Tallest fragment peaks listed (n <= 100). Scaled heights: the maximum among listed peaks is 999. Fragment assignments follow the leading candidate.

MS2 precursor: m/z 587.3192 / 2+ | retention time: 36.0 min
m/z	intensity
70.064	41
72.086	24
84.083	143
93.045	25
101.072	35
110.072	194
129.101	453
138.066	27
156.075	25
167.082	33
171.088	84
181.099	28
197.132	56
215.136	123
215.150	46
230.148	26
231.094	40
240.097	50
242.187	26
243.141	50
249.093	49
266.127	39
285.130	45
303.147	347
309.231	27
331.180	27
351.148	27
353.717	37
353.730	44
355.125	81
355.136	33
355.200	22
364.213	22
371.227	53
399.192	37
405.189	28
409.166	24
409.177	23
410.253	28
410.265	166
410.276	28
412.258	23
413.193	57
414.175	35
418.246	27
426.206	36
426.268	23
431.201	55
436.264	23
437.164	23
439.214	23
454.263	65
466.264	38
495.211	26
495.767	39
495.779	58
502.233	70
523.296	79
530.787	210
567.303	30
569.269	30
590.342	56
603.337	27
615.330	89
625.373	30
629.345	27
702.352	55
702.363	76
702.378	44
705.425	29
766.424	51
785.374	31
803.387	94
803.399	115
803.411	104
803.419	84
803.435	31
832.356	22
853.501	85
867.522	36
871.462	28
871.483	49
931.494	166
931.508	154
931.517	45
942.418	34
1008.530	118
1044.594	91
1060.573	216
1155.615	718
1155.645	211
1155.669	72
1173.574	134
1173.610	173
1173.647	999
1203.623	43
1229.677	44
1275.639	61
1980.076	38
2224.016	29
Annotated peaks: 303.15 -> y2 +HF | 431.20 -> y3 +Q | 502.23 -> y4 +A | 702.35 -> y6 +SL | 803.40 -> y7 +T | 931.49 -> y8 +K | 371.23 -> b3 +ELK | 871.48 -> b8 | 413.19 -> y3-H2O | 414.18 -> y3-NH3 | 454.26 -> b4-H2O | 495.77 -> b9-H2O++ | 215.14 -> a2 | 110.07 -> imm(H)
Hits:
1. ELKTSLAQHF 0.99
Theoretical neutral mass: 1172.6190 Da; Share of listed intensity explained: 17%; Bond coverage: 6 of 9; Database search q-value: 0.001; From protein: tRNA (uracil-5-)-methyltransferase homolog A (TRMT2A, Q8IZ69); Precursor neutral mass: 1172.624 Da; Order not fixed by the main ion series: E1-L2, S5-L6, H9-F10

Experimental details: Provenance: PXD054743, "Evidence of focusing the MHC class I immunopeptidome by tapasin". The material is from Homo sapiens. Conditions of this sample: strain: LCL 721.220; material: B-lymphoblast cell line; genotype: HLA-B*44:02 with tapasin; extract: MHC class I immunoaffinity purified peptides, acid eluted; fraction: 6. No protease was added before measurement. Instrument = TripleTOF 5600.